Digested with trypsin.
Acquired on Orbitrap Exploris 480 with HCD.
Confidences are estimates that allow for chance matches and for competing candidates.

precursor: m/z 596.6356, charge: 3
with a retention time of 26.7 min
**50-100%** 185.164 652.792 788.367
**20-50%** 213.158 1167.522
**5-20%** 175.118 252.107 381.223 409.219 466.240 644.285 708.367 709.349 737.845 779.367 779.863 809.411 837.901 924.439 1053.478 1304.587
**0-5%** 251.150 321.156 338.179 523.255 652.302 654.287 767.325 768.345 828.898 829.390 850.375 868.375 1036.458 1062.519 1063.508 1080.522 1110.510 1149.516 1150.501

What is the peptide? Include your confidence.
LVTGIHNEDTIEQYR
Confidence: confident, 99%

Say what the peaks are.
| m/z | ion |
|---|---|
| 175.118 | y1+ |
| 185.164 | a2+ |
| 213.158 | b2+ |
| 251.150 | IH internal |
| 252.107 | HN internal |
| 321.156 | y2-NH3+ |
| 338.179 | y2+ |
| 409.219 | TGIH internal |
| 466.240 | y3+ |
| 644.285 | y10-NH3++ |
| 652.792 | y10++ |
| 708.367 | y5+ |
| 737.845 | y12++ |
| 779.367 | y13-H2O++ |
| 779.863 | y13-NH3++ |
| 788.367 | y13++ |
| 809.411 | y6+ |
| 828.898 | y14-H2O++ |
| 829.390 | y14-NH3++ |
| 837.901 | y14++ |
| 924.439 | y7+ |
| 1036.458 | y8-NH3+ |
| 1053.478 | y8+ |
| 1062.519 | b10-H2O+ |
| 1063.508 | b10-NH3+ |
| 1080.522 | b10+ |
| 1149.516 | y9-H2O+ |
| 1150.501 | y9-NH3+ |
| 1167.522 | y9+ |
| 1304.587 | y10+ |

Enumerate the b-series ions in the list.
b2 and b10.